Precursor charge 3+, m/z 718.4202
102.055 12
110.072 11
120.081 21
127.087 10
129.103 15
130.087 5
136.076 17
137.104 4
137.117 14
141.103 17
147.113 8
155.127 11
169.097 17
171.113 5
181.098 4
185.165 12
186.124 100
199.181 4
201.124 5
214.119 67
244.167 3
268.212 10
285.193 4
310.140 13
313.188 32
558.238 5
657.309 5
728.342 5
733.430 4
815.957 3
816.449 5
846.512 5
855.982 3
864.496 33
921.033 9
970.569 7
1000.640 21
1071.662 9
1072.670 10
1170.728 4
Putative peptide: NVVLPTETEVAPAK[+8.0142]DVTLLK[+8.0142]
Match probability: 90%
Mods: a heavy SILAC label on K14 and a heavy SILAC label on K20
Molecular formula: C84[13C]12H165N19[15N]4O31
Monoisotopic mass: 2152.2326 Da
Backbone bonds with an ion: 6 of 19
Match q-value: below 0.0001
Measured neutral mass: 2152.239 Da
Residues whose order the peaks leave open: N1-V2, P5-A11, P12-L18
Peak labels: 155.127 y1, 268.212 y2, 1000.640 y9, 864.496 y16²⁺, 921.033 y17²⁺, 970.569 y18²⁺, 214.119 b2, 313.188 b3, 137.117 y1-H2O, 855.982 y16-NH3²⁺, 186.124 a2, 285.193 a3, 141.103 int AP-CO, 169.097 int AP, 171.113 int VA, 201.124 int VT, 558.238 int PTETE, 657.309 int PTETEV, 102.055 immonium E

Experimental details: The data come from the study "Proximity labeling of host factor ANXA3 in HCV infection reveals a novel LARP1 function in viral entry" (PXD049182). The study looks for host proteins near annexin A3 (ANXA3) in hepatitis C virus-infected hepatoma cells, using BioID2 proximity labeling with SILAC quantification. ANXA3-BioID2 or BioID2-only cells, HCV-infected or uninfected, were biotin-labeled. Recorded for this sample: organism: Homo sapiens; hepatitis C virus; strain: Huh7.5; material: cell lysate streptavidin pull-down; extract: biotinylated proteins, streptavidin enrichment, in-gel trypsin digest. The proteins were cleaved with trypsin. For these measurements the instrument was Q Exactive and fragmentation was done by HCD.